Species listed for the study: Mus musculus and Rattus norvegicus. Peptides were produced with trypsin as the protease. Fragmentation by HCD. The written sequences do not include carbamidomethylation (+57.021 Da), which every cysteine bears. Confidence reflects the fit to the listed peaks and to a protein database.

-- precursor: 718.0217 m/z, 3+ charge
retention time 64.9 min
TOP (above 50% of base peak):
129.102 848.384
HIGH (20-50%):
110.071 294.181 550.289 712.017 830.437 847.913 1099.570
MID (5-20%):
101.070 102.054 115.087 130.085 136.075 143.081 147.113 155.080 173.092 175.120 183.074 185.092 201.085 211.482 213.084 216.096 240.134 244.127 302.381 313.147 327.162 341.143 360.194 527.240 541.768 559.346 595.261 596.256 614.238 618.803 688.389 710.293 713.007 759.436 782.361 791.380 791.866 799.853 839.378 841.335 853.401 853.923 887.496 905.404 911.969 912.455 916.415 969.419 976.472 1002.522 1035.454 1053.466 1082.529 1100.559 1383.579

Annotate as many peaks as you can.
175.12	y1 +R
559.35	y5
688.39	y6 +Q[Deamidated]
759.44	y7 +A
887.50	y8 +Q
1002.52	y9 +D
1099.57	y10 +P
550.29	y10^2
618.80	y11^2 +H
791.38	y14^2 +ESE
847.91	y15^2 +L
911.97	y16^2 +K
976.47	y17^2 +E
201.09	b2 +EA
916.42	b8
1053.47	b9 +H
527.24	b9^2
1082.53	y10-NH3
541.77	y10-NH3^2
782.36	y14-H2O^2
839.38	y15-NH3^2
183.07	b2-H2O
1035.45	b9-H2O
102.05	a1
173.09	a2
712.02	parent-H2O^3
185.09	int(PD-CO)
213.08	int(PD)
341.14	int(PDQ)
101.07	imm. Q
110.07	imm. H
1100.56	y10 iso1

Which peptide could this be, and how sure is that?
{"EAEKLESEHPDQAQ[Deamidated]AILSR": 0.98}

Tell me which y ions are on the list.
y1, y5, y6, y7, y8, y9, y10, y11, y14, y15, y16 and y17.